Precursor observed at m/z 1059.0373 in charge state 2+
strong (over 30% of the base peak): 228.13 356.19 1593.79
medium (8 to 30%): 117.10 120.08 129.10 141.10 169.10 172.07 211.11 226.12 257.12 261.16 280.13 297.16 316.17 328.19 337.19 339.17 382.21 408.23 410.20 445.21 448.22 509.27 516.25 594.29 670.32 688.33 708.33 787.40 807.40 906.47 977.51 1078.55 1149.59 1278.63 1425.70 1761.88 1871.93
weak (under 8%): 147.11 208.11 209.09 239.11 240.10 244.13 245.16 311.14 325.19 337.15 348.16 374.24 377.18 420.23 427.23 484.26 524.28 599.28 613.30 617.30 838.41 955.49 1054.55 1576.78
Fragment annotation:
120.08: imm. F
129.10: y1-18
141.10: int(PA-28)
147.11: y1
169.10: int(PA)
172.07: int(NG)
211.11: b2-17
226.12: int(QP)
228.13: b2
244.13: y2-17
257.12: int(QQ)
261.16: y2
297.16: int(QPA)
316.17: int(PAF)
337.19: int(PAPA)
339.17: b3-17
348.16: int(AFE)
356.19: b3
408.23: y3
445.21: int(PAFE)
484.26: int(PAPAF)
516.25: int(PAFEA)
524.28: b5
594.29: y5
613.30: int(PAPAFE)
617.30: int(PAFEAT)
708.33: y6
807.40: y7
906.47: y8
977.51: y9
1078.55: y10
1149.59: y11
1278.63: y12
1425.70: y13
1576.78: y15-17
1593.79: y15
1761.88: y17
1871.93: y18-18
Potential peptides:
1. VQQPAPAFEATAVVNGEFNK | confident
Calculated mass: 2116.0589 Da | Error: +0.5 ppm | Matched intensity: 76% | Cleavages seen: 15 of 19

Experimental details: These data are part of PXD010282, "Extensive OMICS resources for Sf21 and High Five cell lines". Species listed for the study: Spodoptera frugiperda and Trichoplusia ni. Recorded for this sample: strain: Sf21; material: cells; extract: tryptic peptides, high pH reversed-phase prefractionated; method: MaxQuant Andromeda peak list, HCD FTMS. The proteins had been digested by trypsin. Note that fragments of known charge are reported as if singly charged.